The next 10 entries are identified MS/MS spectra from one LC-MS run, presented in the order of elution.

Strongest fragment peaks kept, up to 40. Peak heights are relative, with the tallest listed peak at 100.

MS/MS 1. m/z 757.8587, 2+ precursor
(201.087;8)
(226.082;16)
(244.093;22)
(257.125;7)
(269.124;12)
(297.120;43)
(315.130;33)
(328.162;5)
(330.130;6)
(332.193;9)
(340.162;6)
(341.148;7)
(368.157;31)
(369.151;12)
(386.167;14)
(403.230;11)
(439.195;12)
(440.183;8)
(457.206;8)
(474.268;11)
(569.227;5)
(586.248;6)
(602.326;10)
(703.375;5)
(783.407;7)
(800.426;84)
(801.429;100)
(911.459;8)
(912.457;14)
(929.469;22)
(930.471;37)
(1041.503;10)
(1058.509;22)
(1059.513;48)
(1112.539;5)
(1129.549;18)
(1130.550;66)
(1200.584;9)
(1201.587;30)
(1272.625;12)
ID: ENAAAEEPTGAAANAK (very high, 99%)
Elemental formula: C61H99N19O26
Calculated monoisotopic mass: 1513.7009 Da
Protein match: Arginine decarboxylase (TGME49_280700, A0A125YK43)
Location: 994-1009
Residues whose order the peaks leave open: E1-N2, G10-A11, N14-K16
Fragment ions:
201.09 → int(AE)
226.08 → b(2)-18
244.09 → b(2)
257.13 → int(NAA)
297.12 → b(3)-18
315.13 → b(3)
328.16 → int(NAAA)
330.13 → int(AEE)
332.19 → y(3)
368.16 → b(4)-18
386.17 → b(4)
403.23 → y(4)
439.20 → b(5)-18
457.21 → b(5)
474.27 → y(5)
586.25 → b(6)
602.33 → y(7)
703.38 → y(8)
783.41 → y(9)-17
800.43 → y(9)
911.46 → y(10)-18
929.47 → y(10)
1058.51 → y(11)
1129.55 → y(12)
1200.58 → y(13)

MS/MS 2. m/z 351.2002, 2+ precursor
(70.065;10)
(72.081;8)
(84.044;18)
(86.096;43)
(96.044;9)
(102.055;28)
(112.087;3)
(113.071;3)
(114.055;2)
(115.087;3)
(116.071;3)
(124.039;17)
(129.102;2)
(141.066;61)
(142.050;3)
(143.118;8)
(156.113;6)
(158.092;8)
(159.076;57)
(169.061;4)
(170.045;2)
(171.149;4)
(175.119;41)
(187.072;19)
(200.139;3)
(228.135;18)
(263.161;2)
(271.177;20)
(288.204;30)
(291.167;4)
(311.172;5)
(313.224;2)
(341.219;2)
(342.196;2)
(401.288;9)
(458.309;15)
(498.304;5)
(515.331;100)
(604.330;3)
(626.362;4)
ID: GEGGILR (very high, 99%)
Elemental formula: C29H52N10O10
Calculated monoisotopic mass: 700.3868 Da
Protein match: Succinate dehydrogenase [ubiquinone] flavoprotein subunit, mitochondrial (TGME49_215590, A0A125YI83)
Location: 329-335
Residues whose order the peaks leave open: G1-E2
Fragment ions:
84.04 → Imm-E-18
86.10 → Imm-L/I
102.06 → Imm-E
112.09 → Imm-R-17
158.09 → y(1)-17
159.08 → a(2)
169.06 → b(2)-18
175.12 → y(1)
187.07 → b(2)
228.14 → int(GGI)
271.18 → y(2)-17
288.20 → y(2)
341.22 → int(GGIL)
342.20 → precursor-18^2+
401.29 → y(3)
458.31 → y(4)
498.30 → y(5)-17
515.33 → y(5)
626.36 → y(6)-18

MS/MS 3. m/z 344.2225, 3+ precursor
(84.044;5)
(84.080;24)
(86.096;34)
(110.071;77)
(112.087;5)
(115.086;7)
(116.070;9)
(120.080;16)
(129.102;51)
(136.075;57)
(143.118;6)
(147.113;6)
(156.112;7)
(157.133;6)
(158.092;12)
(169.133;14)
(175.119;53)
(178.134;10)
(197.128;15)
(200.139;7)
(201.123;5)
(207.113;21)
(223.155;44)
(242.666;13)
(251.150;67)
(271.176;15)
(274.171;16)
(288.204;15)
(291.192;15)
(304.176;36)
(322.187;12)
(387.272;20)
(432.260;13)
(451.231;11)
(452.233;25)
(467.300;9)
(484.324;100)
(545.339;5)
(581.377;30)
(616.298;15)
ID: HLAKPPVLR (very high, 99%)
Elemental formula: C48H83N15O10
Calculated monoisotopic mass: 1029.6447 Da
Protein match: Transmembrane protein (TGME49_226580, S8G616)
Location: 353-361
Residues whose order the peaks leave open: H1-L2
Fragment ions:
84.08 → Imm-K-17
86.10 → Imm-L/I
110.07 → Imm-H
112.09 → Imm-R-17
158.09 → y(1)-17
169.13 → int(PV-28)
175.12 → y(1)
197.13 → int(PV)
200.14 → int(AK)
223.16 → a(2)
242.67 → y(4)^2+
251.15 → b(2)
271.18 → y(2)-17
274.17 → b(5)^2+
288.20 → y(2)
291.19 → y(5)^2+
304.18 → b(3)-18
322.19 → b(3)
387.27 → y(3)
467.30 → y(4)-17
484.32 → y(4)
581.38 → y(5)

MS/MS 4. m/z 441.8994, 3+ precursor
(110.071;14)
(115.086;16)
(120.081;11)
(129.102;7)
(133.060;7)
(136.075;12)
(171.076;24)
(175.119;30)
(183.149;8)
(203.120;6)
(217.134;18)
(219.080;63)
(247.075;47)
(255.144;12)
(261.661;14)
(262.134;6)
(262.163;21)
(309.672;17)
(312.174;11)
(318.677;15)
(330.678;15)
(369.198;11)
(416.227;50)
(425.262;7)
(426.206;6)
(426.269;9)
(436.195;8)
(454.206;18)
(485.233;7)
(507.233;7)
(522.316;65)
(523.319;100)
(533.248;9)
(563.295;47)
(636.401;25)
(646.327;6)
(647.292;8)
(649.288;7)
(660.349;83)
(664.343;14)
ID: AGSHTPIPFSGPR (high, 90%)
Elemental formula: C59H90N18O17
Calculated monoisotopic mass: 1322.6731 Da
Protein match: protein disulfide-isomerase (TGME49_238040, S8GGD3)
Location: 791-803
Residues whose order the peaks leave open: A1-T5, P6-I7, S10-P12
Fragment ions:
110.07 → Imm-H
120.08 → Imm-F
175.12 → y(1)
255.14 → y(2)-17
330.68 → y(6)^2+
416.23 → y(4)
436.20 → b(5)-18
454.21 → b(5)
533.25 → b(6)-18
563.30 → y(5)
646.33 → b(7)-18
660.35 → y(6)
664.34 → b(7)

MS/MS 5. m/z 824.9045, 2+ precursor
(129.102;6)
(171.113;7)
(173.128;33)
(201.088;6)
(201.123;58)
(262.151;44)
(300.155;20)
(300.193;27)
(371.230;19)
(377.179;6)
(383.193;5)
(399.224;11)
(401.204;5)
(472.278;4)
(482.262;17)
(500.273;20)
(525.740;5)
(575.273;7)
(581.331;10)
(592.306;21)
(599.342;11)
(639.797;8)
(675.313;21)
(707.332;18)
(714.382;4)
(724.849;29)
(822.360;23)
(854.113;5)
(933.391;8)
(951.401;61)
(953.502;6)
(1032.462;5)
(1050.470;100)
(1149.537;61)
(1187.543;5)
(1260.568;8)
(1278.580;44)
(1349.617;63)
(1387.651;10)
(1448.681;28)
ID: TVVAEVVEDDSKDSR (very high, 99%)
Elemental formula: C67H113N19O29
Calculated monoisotopic mass: 1647.7952 Da
Protein match: Transmembrane protein (TGME49_258870, S8F787)
Location: 321-335
Residues whose order the peaks leave open: T1-V2, S11-K12, S14-R15
Fragment ions:
171.11 → int(VA)
173.13 → a(2)
201.09 → int(AE)
201.12 → b(2)
262.15 → y(2)
300.16 → int(VAE)
300.19 → b(3)
371.23 → b(4)
377.18 → y(3)
399.22 → int(VVAE)
472.28 → a(5)
482.26 → b(5)-18
500.27 → b(5)
525.74 → y(9)^2+
575.27 → y(10)^2+
581.33 → b(6)-18
592.31 → y(5)
599.34 → b(6)
639.80 → y(11)^2+
675.31 → y(12)^2+
707.33 → y(6)
724.85 → y(13)^2+
822.36 → y(7)
933.39 → y(8)-18
951.40 → y(8)
1032.46 → y(9)-18
1050.47 → y(9)
1149.54 → y(10)
1260.57 → y(11)-18
1278.58 → y(11)
1349.62 → y(12)
1387.65 → b(13)
1448.68 → y(13)

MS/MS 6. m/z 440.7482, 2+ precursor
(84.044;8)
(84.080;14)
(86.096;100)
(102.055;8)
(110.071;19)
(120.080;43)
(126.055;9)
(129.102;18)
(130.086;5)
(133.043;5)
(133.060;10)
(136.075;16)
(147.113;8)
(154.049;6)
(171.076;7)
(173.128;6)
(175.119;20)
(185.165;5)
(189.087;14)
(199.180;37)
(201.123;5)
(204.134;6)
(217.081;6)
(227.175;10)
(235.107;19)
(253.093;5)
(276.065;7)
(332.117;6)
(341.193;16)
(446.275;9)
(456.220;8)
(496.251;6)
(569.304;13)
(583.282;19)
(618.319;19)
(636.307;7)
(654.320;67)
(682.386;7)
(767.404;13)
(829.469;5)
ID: LLASFSSR (very high, 99%)
Elemental formula: C39H65N11O12
Calculated monoisotopic mass: 879.4814 Da
Protein match: Transmembrane protein (TGME49_274100, S8F267)
Location: 462-469
Residues whose order the peaks leave open: F5-S7
Fragment ions:
86.10 → Imm-L/I
120.08 → Imm-F
175.12 → y(1)
199.18 → a(2)
227.18 → b(2)
235.11 → int(SF)
496.25 → y(4)
583.28 → y(5)
636.31 → y(6)-18
654.32 → y(6)
767.40 → y(7)

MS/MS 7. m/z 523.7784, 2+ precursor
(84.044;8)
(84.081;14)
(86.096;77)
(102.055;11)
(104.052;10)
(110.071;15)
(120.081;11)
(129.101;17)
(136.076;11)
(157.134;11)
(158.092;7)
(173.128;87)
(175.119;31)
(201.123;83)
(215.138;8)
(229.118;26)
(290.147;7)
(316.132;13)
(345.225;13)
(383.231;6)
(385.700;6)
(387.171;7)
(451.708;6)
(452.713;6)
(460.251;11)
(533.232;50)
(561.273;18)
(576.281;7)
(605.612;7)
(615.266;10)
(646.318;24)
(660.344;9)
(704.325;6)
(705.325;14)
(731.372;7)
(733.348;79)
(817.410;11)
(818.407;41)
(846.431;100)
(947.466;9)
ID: TVISLGGEDR (very high, 99%)
Elemental formula: C43H75N13O17
Calculated monoisotopic mass: 1045.5404 Da
Protein match: ATP-binding cassette transporter ABC.B1 (ABCB1, A0A125YSH6)
Location: 240-249
Residues whose order the peaks leave open: T1-V2, G6-E8
Fragment ions:
84.04 → Imm-E-18
86.10 → Imm-L/I
102.06 → Imm-E
158.09 → y(1)-17
173.13 → a(2)
175.12 → y(1)
201.12 → b(2)
290.15 → y(2)
383.23 → b(4)-18
533.23 → y(5)
646.32 → y(6)
733.35 → y(7)
846.43 → y(8)

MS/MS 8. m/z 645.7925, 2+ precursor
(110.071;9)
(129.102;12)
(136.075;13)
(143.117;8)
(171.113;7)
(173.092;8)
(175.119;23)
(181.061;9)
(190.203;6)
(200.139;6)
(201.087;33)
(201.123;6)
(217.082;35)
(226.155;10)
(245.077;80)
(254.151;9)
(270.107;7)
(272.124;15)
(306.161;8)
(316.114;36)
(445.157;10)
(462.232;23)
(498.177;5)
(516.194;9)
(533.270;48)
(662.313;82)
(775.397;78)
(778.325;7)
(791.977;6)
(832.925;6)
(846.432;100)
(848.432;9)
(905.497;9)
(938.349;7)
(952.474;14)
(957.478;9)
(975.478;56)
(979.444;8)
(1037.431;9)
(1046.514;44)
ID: DEAEALEASAER (very high, 99%)
Elemental formula: C51H83N15O24
Calculated monoisotopic mass: 1289.5735 Da
Protein match: Non-specific serine/threonine protein kinase (TGME49_268370, S8F440)
Location: 6452-6463
Residues whose order the peaks leave open: D1-E2, S9-E11
Fragment ions:
173.09 → int(EA-28)
175.12 → y(1)
201.09 → int(EA)
217.08 → a(2)
245.08 → b(2)
272.12 → int(AEA)
316.11 → b(3)
445.16 → b(4)
462.23 → y(4)
516.19 → b(5)
533.27 → y(5)
662.31 → y(6)
775.40 → y(7)
846.43 → y(8)
975.48 → y(9)
1046.51 → y(10)

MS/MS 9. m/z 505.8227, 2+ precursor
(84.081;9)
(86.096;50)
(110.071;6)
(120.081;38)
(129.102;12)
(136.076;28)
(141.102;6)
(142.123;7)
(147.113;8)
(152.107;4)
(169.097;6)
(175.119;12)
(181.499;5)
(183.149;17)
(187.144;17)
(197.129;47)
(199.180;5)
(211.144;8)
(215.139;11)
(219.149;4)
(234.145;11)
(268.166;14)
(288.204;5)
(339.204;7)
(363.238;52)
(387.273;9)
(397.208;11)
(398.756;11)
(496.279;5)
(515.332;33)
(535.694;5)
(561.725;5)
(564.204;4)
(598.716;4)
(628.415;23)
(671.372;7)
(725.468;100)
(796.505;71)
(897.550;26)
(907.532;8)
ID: LTAPIQVLR (very high, 99%)
Elemental formula: C46H83N13O12
Calculated monoisotopic mass: 1009.6284 Da
Protein match: Uncharacterized protein (TGME49_235160, S8G550)
Location: 833-841
Residues whose order the peaks leave open: none
Fragment ions:
86.10 → Imm-L/I
141.10 → int(AP-28)
169.10 → int(AP)
175.12 → y(1)
183.15 → int(PI-28)
187.14 → a(2)
197.13 → b(2)-18
211.14 → int(PI)
215.14 → b(2)
268.17 → b(3)-18
288.20 → y(2)
339.20 → int(PIQ)
363.24 → y(6)^2+
387.27 → y(3)
398.76 → y(7)^2+
515.33 → y(4)
628.42 → y(5)
725.47 → y(6)
796.51 → y(7)
897.55 → y(8)

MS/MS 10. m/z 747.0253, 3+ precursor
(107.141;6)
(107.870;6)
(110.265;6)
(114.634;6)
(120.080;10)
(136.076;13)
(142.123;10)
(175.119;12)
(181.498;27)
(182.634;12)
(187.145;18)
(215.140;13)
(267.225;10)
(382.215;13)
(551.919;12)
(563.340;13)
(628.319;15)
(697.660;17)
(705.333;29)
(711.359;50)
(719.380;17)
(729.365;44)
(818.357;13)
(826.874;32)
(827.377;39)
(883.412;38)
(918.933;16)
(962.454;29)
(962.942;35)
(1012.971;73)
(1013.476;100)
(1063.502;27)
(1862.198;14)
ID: LTTSAIQDAMDREEDLFAGR (high, 90%)
Elemental formula: C93H151N27O35S
Calculated monoisotopic mass: 2238.0587 Da
Protein match: Chorein N-terminal domain-containing protein (TGME49_306020, S8F1T0)
Location: 3758-3777
Residues whose order the peaks leave open: Q7-D8, A9-D15, L16-G19
Fragment ions:
120.08 → Imm-F
175.12 → y(1)
187.15 → a(2)
215.14 → b(2)
563.34 → y(5)
705.33 → y(12)^2+
818.36 → y(14)-17^2+
826.87 → y(14)^2+
827.38 → y(14)^2+ isotope
883.41 → y(15)^2+
918.93 → y(16)^2+
962.45 → y(17)^2+
1012.97 → y(18)^2+
1013.48 → y(18)^2+ isotope
1063.50 → y(19)^2+

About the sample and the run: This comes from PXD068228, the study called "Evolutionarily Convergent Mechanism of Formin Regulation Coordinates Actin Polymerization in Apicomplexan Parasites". Sample organism: Toxoplasma gondii ME49. The study asks how formin 1 (FRM1) in Toxoplasma gondii is positioned at the parasite apex and regulated during the switch from intracellular replication to motility. Proteins bound to beads, likely co-purifying with FRM1, were identified by mass spectrometry; this revealed a complex with a protein methyltransferase. Recorded for this sample: strain: ME49; extract: in-gel tryptic digest. enzyme=trypsin. The instrument used was Orbitrap Eclipse.